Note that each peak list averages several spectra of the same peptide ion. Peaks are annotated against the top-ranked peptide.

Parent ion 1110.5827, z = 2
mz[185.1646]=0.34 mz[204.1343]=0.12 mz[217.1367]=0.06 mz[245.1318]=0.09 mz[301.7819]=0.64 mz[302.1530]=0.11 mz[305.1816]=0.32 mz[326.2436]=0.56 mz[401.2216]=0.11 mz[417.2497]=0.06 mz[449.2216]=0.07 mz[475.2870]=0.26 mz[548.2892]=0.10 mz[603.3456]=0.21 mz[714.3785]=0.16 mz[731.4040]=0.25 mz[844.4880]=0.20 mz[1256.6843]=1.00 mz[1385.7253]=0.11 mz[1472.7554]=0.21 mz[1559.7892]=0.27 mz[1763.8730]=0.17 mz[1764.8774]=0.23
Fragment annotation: 185.16 = a2, 204.13 = y2, 217.14 = int LM-CO, 245.13 = int LM, 302.15 = int LMG, 305.18 = y3, 326.24 = b3, 401.22 = int VLMG, 449.22 = int LMGF, 475.29 = y5, 603.35 = y6, 714.38 = y7-NH3, 731.40 = y7, 844.49 = y8, 1256.68 = y12, 1385.73 = y13, 1472.76 = y14, 1559.79 = y15, 1763.87 = y17, 1764.88 = y17 13C
Best candidate: IVLMGFSSEPSEVIQQGITGK
Confidence: near certain, 99%
Formula: C98H162N24O32S; Calculated mass: 2219.1508 Da; Species: Escherichia coli

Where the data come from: Species sampled: Escherichia coli. Note that fragmentation was by HCD.